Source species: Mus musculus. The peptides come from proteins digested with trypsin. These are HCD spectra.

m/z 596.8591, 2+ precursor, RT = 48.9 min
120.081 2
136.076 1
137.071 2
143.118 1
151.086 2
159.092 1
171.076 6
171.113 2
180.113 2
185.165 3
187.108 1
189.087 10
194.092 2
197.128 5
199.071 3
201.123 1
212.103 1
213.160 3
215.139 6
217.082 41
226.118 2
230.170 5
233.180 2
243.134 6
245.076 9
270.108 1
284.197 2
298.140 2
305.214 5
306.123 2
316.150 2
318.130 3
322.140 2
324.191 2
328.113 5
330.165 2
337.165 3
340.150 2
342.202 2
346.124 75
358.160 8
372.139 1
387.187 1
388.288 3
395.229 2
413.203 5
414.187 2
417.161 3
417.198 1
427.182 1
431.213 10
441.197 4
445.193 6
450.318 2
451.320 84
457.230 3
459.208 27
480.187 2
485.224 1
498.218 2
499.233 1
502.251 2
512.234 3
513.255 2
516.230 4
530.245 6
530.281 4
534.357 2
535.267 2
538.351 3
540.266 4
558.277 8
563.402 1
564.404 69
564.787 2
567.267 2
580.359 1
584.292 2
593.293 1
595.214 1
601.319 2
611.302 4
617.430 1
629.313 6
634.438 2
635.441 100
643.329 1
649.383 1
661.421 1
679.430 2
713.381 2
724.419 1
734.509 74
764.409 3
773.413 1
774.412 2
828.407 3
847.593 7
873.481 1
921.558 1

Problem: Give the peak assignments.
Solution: {"y1": 451.32, "y2": 564.40, "y3": 635.44, "y4": 734.51, "y5": 847.59, "b2": 217.08, "b3": 346.12, "b4": 459.21, "b5": 558.28, "b6": 629.31, "y3-H2O": 617.43, "b2-H2O": 199.07, "b3-H2O": 328.11, "b4-H2O": 441.20, "b5-H2O": 540.27, "b6-H2O": 611.30, "a2": 189.09, "a3": 318.13, "a4": 431.21, "a5": 530.28, "a6": 601.32, "int VA-CO": 143.12, "int VA": 171.11, "int IV-CO": 185.17, "int IV": 213.16, "int EI-CO": 215.14, "int EI": 243.13, "int DE": 245.08, "int IVA": 284.20, "int EIV-H2O": 324.19, "int DEI-H2O": 340.15, "int EIV": 342.20, "int DEI": 358.16, "int DEIV": 457.23, "cleaved tag": 305.21}

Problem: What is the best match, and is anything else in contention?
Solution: TDEIVALK[+304.2071] [0.99]